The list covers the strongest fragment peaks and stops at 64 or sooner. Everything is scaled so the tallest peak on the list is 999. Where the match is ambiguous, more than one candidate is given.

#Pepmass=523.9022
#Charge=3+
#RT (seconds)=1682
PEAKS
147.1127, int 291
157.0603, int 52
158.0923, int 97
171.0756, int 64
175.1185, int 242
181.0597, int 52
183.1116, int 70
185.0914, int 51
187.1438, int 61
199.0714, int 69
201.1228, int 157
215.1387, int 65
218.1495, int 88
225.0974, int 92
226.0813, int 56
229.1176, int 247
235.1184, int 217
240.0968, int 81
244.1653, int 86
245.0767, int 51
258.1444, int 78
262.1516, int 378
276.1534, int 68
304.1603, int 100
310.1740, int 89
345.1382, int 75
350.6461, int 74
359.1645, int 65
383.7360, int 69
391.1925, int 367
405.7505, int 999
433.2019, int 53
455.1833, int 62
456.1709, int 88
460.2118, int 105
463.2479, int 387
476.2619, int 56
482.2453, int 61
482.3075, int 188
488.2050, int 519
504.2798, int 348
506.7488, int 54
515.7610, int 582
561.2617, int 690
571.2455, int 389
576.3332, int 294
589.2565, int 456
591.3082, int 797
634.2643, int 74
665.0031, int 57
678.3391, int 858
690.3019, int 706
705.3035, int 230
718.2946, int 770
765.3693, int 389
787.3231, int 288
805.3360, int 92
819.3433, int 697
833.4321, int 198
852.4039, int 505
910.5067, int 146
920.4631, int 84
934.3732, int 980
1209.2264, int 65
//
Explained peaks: 175.12 (y1 +R), 262.15 (y2 +S), 391.19 (y3 +E), 504.28 (y4 +L), 591.31 (y5 +S), 678.34 (y6 +S), 765.37 (y7 +S), 852.40 (y8 +S), 359.16 (b3 +RDS), 488.21 (b4 +E), 589.26 (b5 +T), 718.29 (b6 +E), 805.34 (b7 +S), 158.09 (y1-NH3), 571.25 (b5-H2O), 350.65 (b6-H2O++), 787.32 (b7-H2O), 460.21 (a4), 561.26 (a5), 690.30 (a6), 183.11 (int. SL-H2O), 201.12 (int. SL)
Interpretation: RDSETESSSSLESR
Confidence: confident
Calculated monoisotopic mass: 1568.6914 Da | Error: -4.2 ppm | Share of listed intensity explained: 53% | Bond coverage: 11 of 13
Probably co-isolated: QSEQLSSAAK, charge 2, m/z 524.77; its peaks: 147.11 (y1), 218.15 (y2), 345.14 (b3), 463.25 (y5), 576.33 (y6), 833.43 (y8), 920.46 (y9)

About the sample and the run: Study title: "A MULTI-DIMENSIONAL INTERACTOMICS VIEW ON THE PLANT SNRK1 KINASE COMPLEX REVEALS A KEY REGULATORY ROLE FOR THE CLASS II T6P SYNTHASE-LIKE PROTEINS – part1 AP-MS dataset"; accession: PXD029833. Material from Arabidopsis thaliana was analysed. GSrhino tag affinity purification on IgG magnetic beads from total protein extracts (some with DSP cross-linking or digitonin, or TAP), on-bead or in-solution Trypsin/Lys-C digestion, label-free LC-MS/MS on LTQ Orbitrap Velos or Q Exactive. Protein cleavage by trypsin.